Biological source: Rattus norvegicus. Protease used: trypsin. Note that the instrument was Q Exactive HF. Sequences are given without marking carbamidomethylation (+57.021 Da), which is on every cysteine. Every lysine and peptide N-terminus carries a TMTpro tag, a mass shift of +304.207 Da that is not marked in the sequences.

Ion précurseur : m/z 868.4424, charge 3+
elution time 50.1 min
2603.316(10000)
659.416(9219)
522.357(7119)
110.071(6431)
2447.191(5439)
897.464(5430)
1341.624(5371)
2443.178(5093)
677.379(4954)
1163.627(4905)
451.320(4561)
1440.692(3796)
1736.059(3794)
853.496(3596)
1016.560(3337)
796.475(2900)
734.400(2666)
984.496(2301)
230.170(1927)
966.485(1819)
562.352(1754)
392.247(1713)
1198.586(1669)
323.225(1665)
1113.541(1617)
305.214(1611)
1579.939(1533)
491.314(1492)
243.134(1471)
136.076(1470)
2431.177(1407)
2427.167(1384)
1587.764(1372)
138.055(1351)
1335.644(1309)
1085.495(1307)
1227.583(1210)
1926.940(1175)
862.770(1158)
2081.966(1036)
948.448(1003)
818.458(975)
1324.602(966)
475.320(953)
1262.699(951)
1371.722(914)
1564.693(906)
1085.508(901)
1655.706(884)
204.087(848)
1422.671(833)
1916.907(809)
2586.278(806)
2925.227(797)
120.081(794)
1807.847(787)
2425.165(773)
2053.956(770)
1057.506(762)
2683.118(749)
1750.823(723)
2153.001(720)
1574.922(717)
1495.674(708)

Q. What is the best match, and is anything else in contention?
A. SVADGYSENNVFYGHHAK, probability 99%

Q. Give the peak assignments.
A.
451.320,y1
522.357,y2
659.416,y3
796.475,y4
853.496,y5
1016.560,y6
1163.627,y7
1262.699,y8
1926.940,y14
392.247,b1
491.314,b2
562.352,b3
677.379,b4
734.400,b5
897.464,b6
984.496,b7
1113.541,b8
1227.583,b9
1341.624,b10
1440.692,b11
1587.764,b12
1750.823,b13
1807.847,b14
2081.966,b16
2153.001,b17
966.485,b7-H2O
1324.602,b10-NH3
1422.671,b11-H2O
2053.956,a16
862.770,p-NH3³⁺
2603.316,p
110.071,imm(H)
120.081,imm(F)
136.076,imm(Y)
305.214,whole tag

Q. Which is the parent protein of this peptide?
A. WD repeat-containing protein 1 (Wdr1, Q5RKI0), residues 517 to 534.

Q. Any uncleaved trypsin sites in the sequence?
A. No missed sites.

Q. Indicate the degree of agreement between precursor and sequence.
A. Theoretical m/z 868.4427; mass error -0.3 ppm.

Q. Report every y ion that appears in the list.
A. y1, y2, y3, y4, y5, y6, y7, y8 and y14.